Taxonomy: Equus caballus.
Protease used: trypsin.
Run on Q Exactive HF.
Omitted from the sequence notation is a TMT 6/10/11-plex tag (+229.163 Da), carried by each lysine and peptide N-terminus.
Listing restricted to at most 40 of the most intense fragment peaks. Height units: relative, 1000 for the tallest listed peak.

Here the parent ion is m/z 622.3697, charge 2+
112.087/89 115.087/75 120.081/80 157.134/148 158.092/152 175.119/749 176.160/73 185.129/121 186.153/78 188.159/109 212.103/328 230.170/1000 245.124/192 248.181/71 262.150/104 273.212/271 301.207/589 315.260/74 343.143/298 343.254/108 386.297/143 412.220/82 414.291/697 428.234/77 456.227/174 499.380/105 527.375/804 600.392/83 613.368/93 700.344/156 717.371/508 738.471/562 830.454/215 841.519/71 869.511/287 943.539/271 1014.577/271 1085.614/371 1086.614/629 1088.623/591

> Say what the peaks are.
175.119: y1 +R, 262.150: y2 +S, 717.371: y6, 830.454: y7 +L, 943.539: y8 +L, 301.207: b1 +A, 414.291: b2 +L, 527.375: b3 +L, 738.471: b5 +PN, 869.511: b6 +M, 158.092: y1-NH3, 245.124: y2-NH3, 700.344: y6-NH3, 273.212: a1, 386.297: a2, 499.380: a3, 841.519: a6, 613.368: prec-H2O^2, 212.103: int. PN, 343.143: int. PNM, 456.227: int. LPNM, 112.087: immonium R-NH3, 230.170: tag ion

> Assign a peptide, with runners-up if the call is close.
ALLPNMISR [very high]

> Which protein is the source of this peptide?
Dehydrogenase/reductase SDR family member 7C (DHRS7C, F7AS64), residues 161 to 169.